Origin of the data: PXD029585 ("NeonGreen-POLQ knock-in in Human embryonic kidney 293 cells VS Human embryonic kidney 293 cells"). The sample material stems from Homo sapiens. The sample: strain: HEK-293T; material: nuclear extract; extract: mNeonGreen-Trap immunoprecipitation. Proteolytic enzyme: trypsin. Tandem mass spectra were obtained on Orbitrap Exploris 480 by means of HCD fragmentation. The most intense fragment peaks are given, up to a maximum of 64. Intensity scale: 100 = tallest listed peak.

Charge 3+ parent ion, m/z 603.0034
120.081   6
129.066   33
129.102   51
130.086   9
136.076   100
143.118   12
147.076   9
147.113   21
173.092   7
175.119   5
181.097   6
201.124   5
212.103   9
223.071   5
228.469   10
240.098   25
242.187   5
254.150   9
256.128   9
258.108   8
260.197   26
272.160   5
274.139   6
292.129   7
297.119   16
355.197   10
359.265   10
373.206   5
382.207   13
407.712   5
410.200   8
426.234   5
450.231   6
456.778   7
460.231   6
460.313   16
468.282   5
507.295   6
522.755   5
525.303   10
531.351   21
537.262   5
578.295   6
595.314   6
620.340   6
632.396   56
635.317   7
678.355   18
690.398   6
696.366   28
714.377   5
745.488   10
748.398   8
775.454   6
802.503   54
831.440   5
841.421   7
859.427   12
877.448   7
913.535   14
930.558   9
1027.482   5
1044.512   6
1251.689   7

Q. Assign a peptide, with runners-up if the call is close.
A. EQGLKGTYQGLTATVLK
Reliability: 99%
Not ruled out: nothing close

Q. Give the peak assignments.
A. 136.076 (immonium Y), 632.396 (y6), 802.503 (y8), 129.102 (y1-H2O), 696.366 (b7-H2O), 260.197 (y2), 240.098 (b2-H2O), 531.351 (y5), 147.113 (y1), 460.313 (y4), 297.119 (b3-H2O), 913.535 (y9-NH3), 859.427 (b8-H2O), 745.488 (y7), 359.265 (y3), 130.086 (y1-NH3), 256.128 (internal TAT-H2O), 254.150 (internal GLT-H2O), 930.558 (y9), 410.200 (b4-H2O), 258.108 (b2), 877.448 (b8), 173.092 (internal TA), 456.778 (y9-H2O(2+)), 292.129 (internal YQ), 1251.689 (y12), 595.314 (b6-H2O), 450.231 (internal KGTY), 690.398 (y13(2+)), 1044.512 (b10-H2O), 274.139 (internal TAT), 775.454 (y15(2+)), 242.187 (y2-H2O), 272.160 (internal GLT), 373.206 (internal TATV), 522.755 (b10-H2O(2+)), 201.124 (internal TV), 714.377 (b7)

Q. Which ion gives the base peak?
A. The m/z 136.076 peak is immonium Y, meaning the immonium ion of tyrosine.

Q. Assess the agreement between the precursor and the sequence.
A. That is an error of -0.2 ppm, since the calculated m/z is 603.0035.

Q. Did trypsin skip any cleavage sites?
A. 1 skipped, after K5.